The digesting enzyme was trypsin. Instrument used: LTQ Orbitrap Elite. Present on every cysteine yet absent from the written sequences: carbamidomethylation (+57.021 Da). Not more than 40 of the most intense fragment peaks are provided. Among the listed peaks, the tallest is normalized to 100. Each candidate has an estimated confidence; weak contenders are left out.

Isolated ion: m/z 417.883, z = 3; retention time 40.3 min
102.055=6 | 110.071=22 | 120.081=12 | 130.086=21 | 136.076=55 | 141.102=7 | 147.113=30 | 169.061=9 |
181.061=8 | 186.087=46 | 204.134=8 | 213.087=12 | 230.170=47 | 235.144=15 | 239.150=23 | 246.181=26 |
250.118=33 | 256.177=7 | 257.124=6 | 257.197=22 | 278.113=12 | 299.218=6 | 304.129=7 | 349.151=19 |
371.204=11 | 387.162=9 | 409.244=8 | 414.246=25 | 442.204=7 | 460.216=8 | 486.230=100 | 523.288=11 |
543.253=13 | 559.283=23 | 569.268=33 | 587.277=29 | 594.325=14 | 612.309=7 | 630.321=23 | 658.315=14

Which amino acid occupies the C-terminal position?
Residue: lysine (K).

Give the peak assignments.
147.113 is y1 +K; 246.181 is y2 +V; 409.244 is y3 +Y; 523.288 is y4 +N; 594.325 is y5 +A; 256.177 is b2 +VR; 371.204 is b3 +D; 486.230 is b4 +D; 587.277 is b5 +T; 658.315 is b6 +A; 130.086 is y1-NH3; 239.150 is b2-NH3; 120.081 is b2-NH3^2; 569.268 is b5-H2O; 559.283 is a5; 630.321 is a6; 186.087 is int. AN; 250.118 is int. NY-CO; 257.124 is int. AAN; 278.113 is int. NY; 349.151 is int. ANY; 387.162 is int. RDD; 136.076 is imm. Y

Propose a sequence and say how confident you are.
VRDDTAANYVK
ID confidence: near certain